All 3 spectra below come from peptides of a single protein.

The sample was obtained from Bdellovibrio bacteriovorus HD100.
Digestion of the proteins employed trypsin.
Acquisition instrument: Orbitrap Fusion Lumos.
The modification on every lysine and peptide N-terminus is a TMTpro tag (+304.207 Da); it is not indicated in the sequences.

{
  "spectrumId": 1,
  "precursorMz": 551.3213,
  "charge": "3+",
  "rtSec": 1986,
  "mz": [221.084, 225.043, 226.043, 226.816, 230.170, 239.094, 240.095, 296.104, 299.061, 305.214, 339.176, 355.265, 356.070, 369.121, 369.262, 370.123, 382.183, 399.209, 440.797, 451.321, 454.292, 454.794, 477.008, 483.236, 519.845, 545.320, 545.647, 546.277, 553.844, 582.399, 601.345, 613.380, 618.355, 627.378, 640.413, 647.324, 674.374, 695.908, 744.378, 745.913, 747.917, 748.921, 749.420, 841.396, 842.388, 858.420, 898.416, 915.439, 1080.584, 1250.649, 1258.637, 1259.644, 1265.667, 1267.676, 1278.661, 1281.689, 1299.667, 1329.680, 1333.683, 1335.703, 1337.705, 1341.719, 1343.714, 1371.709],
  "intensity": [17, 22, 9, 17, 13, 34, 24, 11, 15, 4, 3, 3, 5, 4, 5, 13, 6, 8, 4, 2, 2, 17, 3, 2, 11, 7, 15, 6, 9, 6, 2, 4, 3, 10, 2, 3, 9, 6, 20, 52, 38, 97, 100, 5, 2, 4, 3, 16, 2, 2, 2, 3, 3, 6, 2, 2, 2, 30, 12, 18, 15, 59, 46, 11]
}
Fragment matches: y3 +HSR at 399.209, y4 +F at 546.277, y5 +T at 647.324, y6 +P at 744.378, y7 +N at 858.420, y8 +G at 915.439, b1 2+ +K at 369.262, b3 2+ +GN at 454.794, b5 2+ +PT at 553.844, b6 2+ +F at 627.378, b7 2+ +H at 695.908, y3-NH3 at 382.183, y7-NH3 at 841.396, y8-NH3 at 898.416, parent-H2O 3+ at 545.320, parent-NH3 3+ at 545.647, tag ion at 305.214
Candidates, best first:
1. KGNPTFHSR (99%)

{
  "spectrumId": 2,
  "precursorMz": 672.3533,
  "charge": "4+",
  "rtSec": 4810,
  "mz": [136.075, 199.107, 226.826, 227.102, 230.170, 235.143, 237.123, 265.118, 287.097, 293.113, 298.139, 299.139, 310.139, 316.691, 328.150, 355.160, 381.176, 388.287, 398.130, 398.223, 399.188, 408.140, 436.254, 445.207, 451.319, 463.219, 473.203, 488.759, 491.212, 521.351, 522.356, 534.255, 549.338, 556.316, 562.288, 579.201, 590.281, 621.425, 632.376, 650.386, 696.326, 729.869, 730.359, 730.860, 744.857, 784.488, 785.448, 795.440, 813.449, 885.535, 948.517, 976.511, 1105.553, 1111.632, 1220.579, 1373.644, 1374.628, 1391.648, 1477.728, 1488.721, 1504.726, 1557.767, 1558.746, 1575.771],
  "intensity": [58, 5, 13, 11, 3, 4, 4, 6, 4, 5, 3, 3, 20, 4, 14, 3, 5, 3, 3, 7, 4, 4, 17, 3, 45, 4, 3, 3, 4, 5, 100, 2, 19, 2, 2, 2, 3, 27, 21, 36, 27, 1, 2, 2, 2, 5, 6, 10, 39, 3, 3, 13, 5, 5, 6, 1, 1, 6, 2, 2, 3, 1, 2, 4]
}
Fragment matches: y1 +K at 451.319, y2 +A at 522.356, y3 +V at 621.425, y4 +Y at 784.488, y5 +T at 885.535, y7 +PE at 1111.632, y7 2+ at 556.316, b1 +M at 436.254, b2 +I at 549.338, b3 +T at 650.386, b4 +Y at 813.449, b5 +Y at 976.511, b6 +E at 1105.553, b7 +D at 1220.579, b9 +NG at 1391.648, b10 +I at 1504.726, b11 +A at 1575.771, b3-H2O at 632.376, b4-H2O at 795.440, b9-H2O at 1373.644, b9-NH3 at 1374.628, b11-H2O at 1557.767, b11-NH3 at 1558.746, a5 at 948.517, PE-CO internal at 199.107, PE internal at 227.102, TY-CO internal at 237.123, TY internal at 265.118, DNG internal at 287.097, YE internal at 293.113, APE internal at 298.139, PET-H2O internal at 310.139, PET internal at 328.150, APET internal at 399.188, YED internal at 408.140, PETY internal at 491.212, PETYV internal at 590.281, Imm-Y at 136.075
Candidates, best first:
1. MITYYEDNGIAPETYVAK (99%)

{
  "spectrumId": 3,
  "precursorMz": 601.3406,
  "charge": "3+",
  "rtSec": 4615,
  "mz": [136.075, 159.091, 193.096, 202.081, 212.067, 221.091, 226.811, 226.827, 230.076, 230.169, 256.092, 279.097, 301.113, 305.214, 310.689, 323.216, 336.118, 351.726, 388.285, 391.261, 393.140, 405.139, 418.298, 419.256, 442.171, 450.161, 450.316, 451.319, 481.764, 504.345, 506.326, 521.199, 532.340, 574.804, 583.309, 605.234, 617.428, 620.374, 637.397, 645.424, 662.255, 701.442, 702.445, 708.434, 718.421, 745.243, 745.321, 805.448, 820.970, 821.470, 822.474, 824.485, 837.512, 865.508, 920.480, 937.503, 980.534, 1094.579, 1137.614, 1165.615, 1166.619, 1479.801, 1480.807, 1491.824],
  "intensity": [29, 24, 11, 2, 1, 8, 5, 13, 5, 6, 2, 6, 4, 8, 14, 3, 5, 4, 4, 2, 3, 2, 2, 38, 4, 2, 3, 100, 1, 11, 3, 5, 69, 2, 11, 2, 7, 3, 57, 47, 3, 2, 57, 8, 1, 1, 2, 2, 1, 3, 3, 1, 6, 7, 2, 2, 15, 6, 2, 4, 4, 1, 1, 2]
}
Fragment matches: y1 +K at 451.319, y2 +W at 637.397, y3 +A at 708.434, y4 +N at 822.474, y5 +D at 937.503, b1 +N at 419.256, b2 +L at 532.340, b3 +L at 645.424, b4 +G at 702.445, b5 +Y at 865.508, b6 +D at 980.534, b7 +N at 1094.579, b8 +A at 1165.615, y2-NH3 at 620.374, y2-NH3 2+ at 310.689, y4-NH3 at 805.448, y5-NH3 at 920.480, a1 at 391.261, a2 at 504.345, a3 at 617.428, a5 at 837.512, a8 at 1137.614, GY-CO internal at 193.096, DN-CO internal at 202.081, GY internal at 221.091, DN internal at 230.076, YD internal at 279.097, DNA internal at 301.113, GYD internal at 336.118, YDN internal at 393.140, GYDN internal at 450.161, Imm-Y at 136.075, Imm-W at 159.091, tag ion at 305.214, b8 M+1 at 1166.619
Candidates, best first:
1. NLLGYDNAWK (99%)

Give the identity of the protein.
LysM domain-containing protein (Bd0063, Q6MRL4).

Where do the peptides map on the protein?
KGNPTFHSR (220-228), MITYYEDNGIAPETYVAK (250-267), NLLGYDNAWK (278-287).

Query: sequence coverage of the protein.
8% (37 of 459 residues).